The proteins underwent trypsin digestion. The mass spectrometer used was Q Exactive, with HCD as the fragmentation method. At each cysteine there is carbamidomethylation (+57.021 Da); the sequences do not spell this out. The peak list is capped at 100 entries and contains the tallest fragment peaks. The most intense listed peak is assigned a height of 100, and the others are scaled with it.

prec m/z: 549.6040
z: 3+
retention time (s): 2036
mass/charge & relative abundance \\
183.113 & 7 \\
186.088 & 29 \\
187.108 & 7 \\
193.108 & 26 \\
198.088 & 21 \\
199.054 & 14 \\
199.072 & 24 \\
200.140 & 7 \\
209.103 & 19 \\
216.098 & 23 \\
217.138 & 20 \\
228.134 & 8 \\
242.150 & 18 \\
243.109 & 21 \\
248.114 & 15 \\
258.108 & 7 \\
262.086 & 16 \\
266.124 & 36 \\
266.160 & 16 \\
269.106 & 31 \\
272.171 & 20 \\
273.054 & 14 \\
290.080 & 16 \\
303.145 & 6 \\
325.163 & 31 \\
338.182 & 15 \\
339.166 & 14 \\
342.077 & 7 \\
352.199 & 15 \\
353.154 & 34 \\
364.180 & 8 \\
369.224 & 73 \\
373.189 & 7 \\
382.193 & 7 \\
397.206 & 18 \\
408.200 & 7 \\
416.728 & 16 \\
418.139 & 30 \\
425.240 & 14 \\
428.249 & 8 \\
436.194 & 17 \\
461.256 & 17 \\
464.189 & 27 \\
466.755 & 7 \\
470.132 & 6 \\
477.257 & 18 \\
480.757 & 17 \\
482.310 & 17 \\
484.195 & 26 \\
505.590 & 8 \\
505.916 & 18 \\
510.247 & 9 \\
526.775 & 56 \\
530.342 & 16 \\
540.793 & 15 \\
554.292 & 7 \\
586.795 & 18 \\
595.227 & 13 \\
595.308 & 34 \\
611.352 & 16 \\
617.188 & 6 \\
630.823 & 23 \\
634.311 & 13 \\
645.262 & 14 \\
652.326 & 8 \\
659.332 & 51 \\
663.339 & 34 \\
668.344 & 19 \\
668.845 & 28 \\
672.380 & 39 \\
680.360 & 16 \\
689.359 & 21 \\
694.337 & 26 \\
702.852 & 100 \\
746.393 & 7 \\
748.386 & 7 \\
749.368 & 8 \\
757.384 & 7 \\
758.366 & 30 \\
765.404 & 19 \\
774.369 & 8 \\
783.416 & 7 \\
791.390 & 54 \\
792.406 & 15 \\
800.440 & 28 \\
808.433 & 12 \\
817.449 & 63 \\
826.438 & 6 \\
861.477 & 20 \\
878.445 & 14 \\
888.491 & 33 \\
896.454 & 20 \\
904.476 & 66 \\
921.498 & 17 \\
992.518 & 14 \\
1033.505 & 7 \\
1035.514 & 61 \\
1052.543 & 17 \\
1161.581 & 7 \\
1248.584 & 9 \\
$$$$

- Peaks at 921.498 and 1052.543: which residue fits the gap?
  Gap 131.045: methionine (M), residue mass 131.040.

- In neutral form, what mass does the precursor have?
  1645.790 Da = 3 × (m/z − 1.00728).

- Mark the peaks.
  680.36 y4, 921.50 y6 +IQ, 461.26 y6^2, 1052.54 y7 +M, 526.78 y7^2, 595.31 y8^2 +H, 630.82 y9^2 +A, 659.33 y10^2 +G, 702.85 y11^2 +S, 243.11 b3 +GGQ, 477.26 y3-NH3, 663.34 y4-NH3, 791.39 y5-NH3, 904.48 y6-NH3, 1035.51 y7-NH3, 586.80 y8-NH3^2, 694.34 y11-NH3^2, 758.37 y12-NH3^2, 198.09 int. SGA-H2O, 216.10 int. SGA, 266.12 int. GAH, 353.15 int. SGAH, 373.19 int. MIQ, 382.19 int. HMI, 510.25 int. HMIQ, 634.31 int. QWYR

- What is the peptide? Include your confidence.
  GGQSGAHMIQWYRR
Match confidence: 99%
Could also be: none found

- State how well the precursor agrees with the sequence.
  Calculated m/z: 549.6038; error: +0.4 ppm.

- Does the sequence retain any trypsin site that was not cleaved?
  1, located after R13.